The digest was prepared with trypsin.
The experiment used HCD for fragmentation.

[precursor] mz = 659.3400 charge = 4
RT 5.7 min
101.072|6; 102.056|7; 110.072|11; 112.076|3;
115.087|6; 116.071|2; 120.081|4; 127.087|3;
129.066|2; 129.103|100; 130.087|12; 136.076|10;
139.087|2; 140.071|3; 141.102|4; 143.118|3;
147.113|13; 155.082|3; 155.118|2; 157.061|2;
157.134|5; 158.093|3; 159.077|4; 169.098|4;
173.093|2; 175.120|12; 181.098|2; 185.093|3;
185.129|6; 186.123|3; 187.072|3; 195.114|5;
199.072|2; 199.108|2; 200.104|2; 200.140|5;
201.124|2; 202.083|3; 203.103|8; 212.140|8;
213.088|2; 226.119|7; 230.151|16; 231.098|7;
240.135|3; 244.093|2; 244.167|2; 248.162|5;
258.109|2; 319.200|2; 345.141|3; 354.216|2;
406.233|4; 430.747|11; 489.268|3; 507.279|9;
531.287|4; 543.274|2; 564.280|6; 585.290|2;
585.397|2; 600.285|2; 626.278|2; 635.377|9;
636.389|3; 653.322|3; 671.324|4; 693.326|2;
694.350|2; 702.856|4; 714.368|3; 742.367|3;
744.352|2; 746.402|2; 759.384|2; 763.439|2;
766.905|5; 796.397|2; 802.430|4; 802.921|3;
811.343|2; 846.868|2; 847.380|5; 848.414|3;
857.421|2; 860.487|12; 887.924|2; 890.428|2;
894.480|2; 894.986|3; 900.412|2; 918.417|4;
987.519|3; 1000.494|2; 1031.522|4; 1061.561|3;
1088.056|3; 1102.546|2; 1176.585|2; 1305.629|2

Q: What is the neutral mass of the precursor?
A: Neutral mass = 4 × (m/z − 1.00728) = 2633.331 Da.

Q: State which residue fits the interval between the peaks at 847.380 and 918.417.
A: The step is 71.037; alanine (A) has residue mass 71.037 and matches it.

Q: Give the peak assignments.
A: 147.11 (y1 +K), 248.16 (y2 +T), 319.20 (y3 +A), 406.23 (y4 +S), 507.28 (y5 +T), 635.38 (y6 +K), 763.44 (y7 +Q), 860.49 (y8 +P), 430.75 (y8^2), 1061.56 (y10 +SN), 531.29 (y10^2), 1176.59 (y11 +D), 1305.63 (y12 +E), 653.32 (y12^2), 702.86 (y13^2 +V), 766.91 (y14^2 +K), 802.43 (y15^2 +A), 894.48 (y17^2 +AL), 987.52 (y19^2 +GE), 1088.06 (y21^2 +NS), 230.15 (b2 +TK), 847.38 (b8), 918.42 (b9 +A), 1102.55 (b11 +LA), 887.92 (b17^2), 1000.49 (b19^2 +PQ), 796.40 (b23^3), 129.10 (y1-18), 130.09 (y1-17), 116.07 (y2-17^2), 489.27 (y5-18), 746.40 (y7-17), 694.35 (y13-17^2), 212.14 (b2-18), 900.41 (b9-18), 890.43 (a9), 258.11 (internal GEA), 345.14 (internal TEN), 354.22 (internal PQK), 101.07 (imm(Q)), 102.06 (imm(E)), 894.99 (y17^2 isotope)

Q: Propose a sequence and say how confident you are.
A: TKTENSGEALAKVEDSNPQKTSATK
Reliability: 99%

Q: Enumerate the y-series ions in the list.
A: y1, y2, y3, y4, y5, y6, y7, y8, y10, y11, y12, y13, y14, y15, y17, y19 and y21.

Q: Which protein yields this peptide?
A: Thymocyte nuclear protein 1 (THYN1, Q9P016), residues 23 to 47.